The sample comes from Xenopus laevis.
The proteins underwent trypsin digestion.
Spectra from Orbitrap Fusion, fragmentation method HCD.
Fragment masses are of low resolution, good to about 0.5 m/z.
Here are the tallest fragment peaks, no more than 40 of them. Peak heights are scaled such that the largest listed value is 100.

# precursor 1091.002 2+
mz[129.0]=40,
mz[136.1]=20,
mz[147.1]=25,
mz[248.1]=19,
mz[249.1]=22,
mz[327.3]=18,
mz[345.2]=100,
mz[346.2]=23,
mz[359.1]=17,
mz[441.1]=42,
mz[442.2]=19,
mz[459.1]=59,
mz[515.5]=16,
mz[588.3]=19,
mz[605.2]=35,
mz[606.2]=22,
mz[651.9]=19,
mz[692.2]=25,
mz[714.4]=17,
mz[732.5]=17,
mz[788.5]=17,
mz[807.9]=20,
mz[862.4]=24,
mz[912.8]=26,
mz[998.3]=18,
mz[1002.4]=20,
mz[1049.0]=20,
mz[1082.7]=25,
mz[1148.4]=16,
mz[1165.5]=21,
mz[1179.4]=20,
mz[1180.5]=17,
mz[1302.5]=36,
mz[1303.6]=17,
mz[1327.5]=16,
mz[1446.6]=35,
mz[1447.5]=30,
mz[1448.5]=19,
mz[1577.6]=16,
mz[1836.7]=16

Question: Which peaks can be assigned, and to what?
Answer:
y1: 147.1
y2: 248.1
y3: 345.2
y5: 605.2
y6: 692.2
y8: 1002.4
y9: 1165.5
y10: 1302.5
y10++: 651.9
y12: 1446.6
y13++: 788.5
y15++: 912.8
b4: 459.1
b5: 606.2
b10: 1179.4
b15: 1836.7
y1-H2O: 129.0
y9-NH3: 1148.4
b4-H2O: 441.1
b8-NH3: 862.4
b9-H2O: 998.3
b5-H2O or y5-NH3: 588.3
imm. Y: 136.1
b10 iso1: 1180.5
y10 iso1: 1303.6
y12 iso1: 1447.5

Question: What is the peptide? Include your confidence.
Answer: (pyro)-QFVTFEGSHYFYSPYPTK - 99%

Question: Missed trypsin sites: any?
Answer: Missed cleavages: none.

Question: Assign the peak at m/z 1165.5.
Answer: The ion at m/z 1165.5 is y9, corresponding to the last 9 residues (YFYSPYPTK), charge 1+.

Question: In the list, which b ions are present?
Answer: b4, b5, b10 and b15.